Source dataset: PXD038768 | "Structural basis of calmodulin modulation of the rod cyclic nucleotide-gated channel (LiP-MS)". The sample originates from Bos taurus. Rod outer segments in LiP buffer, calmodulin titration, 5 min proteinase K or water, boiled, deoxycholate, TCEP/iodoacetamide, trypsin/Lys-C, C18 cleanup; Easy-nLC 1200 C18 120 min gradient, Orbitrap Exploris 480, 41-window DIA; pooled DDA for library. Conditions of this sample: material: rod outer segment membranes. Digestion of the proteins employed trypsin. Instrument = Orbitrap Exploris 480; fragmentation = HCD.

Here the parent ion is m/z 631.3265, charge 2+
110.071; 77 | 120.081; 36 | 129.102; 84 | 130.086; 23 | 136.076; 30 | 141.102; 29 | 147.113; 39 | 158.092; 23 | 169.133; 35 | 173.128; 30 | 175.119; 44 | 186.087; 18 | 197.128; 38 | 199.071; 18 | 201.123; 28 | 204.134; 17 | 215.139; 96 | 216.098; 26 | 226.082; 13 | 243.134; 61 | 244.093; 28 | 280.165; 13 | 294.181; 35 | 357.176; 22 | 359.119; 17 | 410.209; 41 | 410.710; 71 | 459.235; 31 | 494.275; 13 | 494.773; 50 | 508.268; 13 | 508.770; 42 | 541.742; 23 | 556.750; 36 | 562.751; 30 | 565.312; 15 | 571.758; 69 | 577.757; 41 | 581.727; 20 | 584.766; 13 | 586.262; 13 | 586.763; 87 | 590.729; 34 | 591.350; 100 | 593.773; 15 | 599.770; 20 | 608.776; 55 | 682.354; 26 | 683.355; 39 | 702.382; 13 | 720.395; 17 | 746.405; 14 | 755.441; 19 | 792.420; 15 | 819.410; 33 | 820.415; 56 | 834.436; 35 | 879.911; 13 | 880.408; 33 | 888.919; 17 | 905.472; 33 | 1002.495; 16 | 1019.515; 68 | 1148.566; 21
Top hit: IENANEPSIFK
Probability: 99%
Elemental formula: C56H88N14O19 | Monoisotopic mass: 1260.6350 Da | Precursor error: +2.7 ppm | Share of listed intensity explained: 32% | Backbone bonds with an ion: 8 of 10 | Measured neutral mass: 1260.638 Da | Order not shown by the fragments: P7-I9
Explained peaks:
120.08 F immonium
129.10 y(1)-H2O
130.09 y(1)-NH3
147.11 y(1)
215.14 a(2)
243.13 b(2)
294.18 y(2)
357.18 b(3)
591.35 y(5)
702.38 y(6)-H2O
720.40 y(6)
834.44 y(7)
905.47 y(8)
1002.50 y(9)-NH3
1019.52 y(9)
1148.57 y(10)